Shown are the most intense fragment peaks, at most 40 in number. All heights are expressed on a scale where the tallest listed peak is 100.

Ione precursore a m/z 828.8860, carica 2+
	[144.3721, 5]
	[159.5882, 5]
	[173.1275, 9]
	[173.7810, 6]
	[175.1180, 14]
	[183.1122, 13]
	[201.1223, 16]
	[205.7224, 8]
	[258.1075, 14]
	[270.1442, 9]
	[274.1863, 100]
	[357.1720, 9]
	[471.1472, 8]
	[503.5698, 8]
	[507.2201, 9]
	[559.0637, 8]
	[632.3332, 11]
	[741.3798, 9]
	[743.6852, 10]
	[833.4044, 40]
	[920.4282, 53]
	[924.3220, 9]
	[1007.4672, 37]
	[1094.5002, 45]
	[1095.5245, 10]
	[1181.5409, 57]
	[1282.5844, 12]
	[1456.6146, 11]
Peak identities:
m/z 173.1275: a2
m/z 175.1180: y1
m/z 183.1122: b2-H2O
m/z 201.1223: b2
m/z 270.1442: b3-H2O
m/z 274.1863: y2
m/z 357.1720: b4-H2O
m/z 632.3332: y6
m/z 833.4044: y8
m/z 920.4282: y9
m/z 1007.4672: y10
m/z 1094.5002: y11
m/z 1181.5409: y12
m/z 1282.5844: y13
Sequence: VTSSTSSSSSNGSVDVR
Probability: 99%
Calculated monoisotopic mass: 1655.7598 Da
Error: -1.4 ppm
Intensity explained: 78%
Cleavages seen: 10 of 16
Species: Saccharomyces cerevisiae
Order not shown by the fragments: V1-T2, S10-N11, G12-D15

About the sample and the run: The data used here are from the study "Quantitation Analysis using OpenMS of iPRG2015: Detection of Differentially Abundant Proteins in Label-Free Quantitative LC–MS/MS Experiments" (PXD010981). The material is from Saccharomyces cerevisiae. Experimental condition: strain: S288c (ATCC 204508); material: tryptic digest of whole cells with spiked-in protein digests; spike-in mixture: sample 1. Cleaved with trypsin. MS instrument: Q Exactive | fragmentation: HCD.